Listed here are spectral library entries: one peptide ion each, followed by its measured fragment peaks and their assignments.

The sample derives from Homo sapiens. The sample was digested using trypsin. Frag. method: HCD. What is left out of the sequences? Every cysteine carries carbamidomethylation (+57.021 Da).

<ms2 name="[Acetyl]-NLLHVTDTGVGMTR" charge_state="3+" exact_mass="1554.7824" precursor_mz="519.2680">
<moz>103.42 110.07 128.11 129.10 133.50 146.28 175.12 189.07 199.07 201.12 203.58 232.62 235.11 241.13 242.15 247.40 251.15 259.14 260.57 270.15 274.04 276.17 339.20 340.70 347.08 356.81 404.21 407.21 444.33 447.21 453.21 455.27 460.24 464.23 491.20 563.29 566.30 587.29 588.26 590.45 611.28 619.37 620.32 631.99 643.84 646.33 663.30 720.42 721.38 728.39 763.44 812.06 818.40 821.46 835.44 836.40 856.07 864.46 937.47 975.49 993.50 1036.54 1101.81 1153.02 1197.05 1456.05</moz>
<y>3 11 4 11 3 2 4 3 3 2 2 2 7 2 10 3 6 6 3 8 3 9 3 3 2 3 3 10 2 4 5 5 3 100 2 15 3 6 3 3 3 8 23 2 4 4 3 3 8 3 3 3 4 3 6 10 3 5 5 10 19 6 3 3 4 3</y>
<label>"" "imm(H)" "" "" "" "" "y1" "internal GM" "" "internal VT" "" "y4++" "" "" "a2" "" "internal LH" "y2-NH3" "" "b2" "" "y2" "" "" "" "" "" "y3" "" "y4-NH3" "internal HVTD" "" "" "y4" "" "y5" "b11-H2O++" "y11++" "" "" "" "b5" "y6" "" "y12++" "" "" "" "y7" "" "" "" "b7-NH3" "" "b7" "y8" "" "" "" "b9-H2O" "b9" "" "" "" "" ""</label>
</ms2>
Match probability: 0.99